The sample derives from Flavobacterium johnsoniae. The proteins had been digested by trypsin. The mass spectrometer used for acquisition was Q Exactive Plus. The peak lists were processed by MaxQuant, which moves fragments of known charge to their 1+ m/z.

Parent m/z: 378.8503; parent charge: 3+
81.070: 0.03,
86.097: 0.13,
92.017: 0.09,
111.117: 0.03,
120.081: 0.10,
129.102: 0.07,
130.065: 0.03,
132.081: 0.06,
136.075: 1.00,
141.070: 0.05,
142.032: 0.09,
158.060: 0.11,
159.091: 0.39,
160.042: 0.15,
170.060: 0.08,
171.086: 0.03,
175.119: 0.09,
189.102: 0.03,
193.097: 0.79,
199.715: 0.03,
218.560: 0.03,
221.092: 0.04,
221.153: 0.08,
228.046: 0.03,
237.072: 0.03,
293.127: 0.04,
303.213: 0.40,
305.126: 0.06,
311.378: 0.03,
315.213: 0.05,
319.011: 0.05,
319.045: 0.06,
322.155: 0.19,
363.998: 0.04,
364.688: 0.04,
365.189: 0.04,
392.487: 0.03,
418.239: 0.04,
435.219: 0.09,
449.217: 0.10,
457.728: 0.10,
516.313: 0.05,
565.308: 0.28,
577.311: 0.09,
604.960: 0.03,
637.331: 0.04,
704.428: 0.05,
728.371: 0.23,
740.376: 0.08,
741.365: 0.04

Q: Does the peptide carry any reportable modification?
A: No modification to report.

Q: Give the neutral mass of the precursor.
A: 1133.529 Da, obtained as 3 × (m/z − 1.00728).

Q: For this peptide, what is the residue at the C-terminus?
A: R (arginine).

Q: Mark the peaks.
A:
* 175.119 = y1 +R
* 303.213 = y2 +K
* 418.239 = y3 +D
* 565.308 = y4 +F
* 728.371 = y5 +Y
* 364.688 = y5++
* 457.728 = y6++ +W
* 221.092 = b2 +GY
* 449.217 = y6-NH3++
* 193.097 = a2
* 120.081 = imm(F)
* 136.075 = imm(Y)
* 159.091 = imm(W)

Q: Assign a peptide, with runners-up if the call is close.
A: GYWYFDKR (prob. 99%)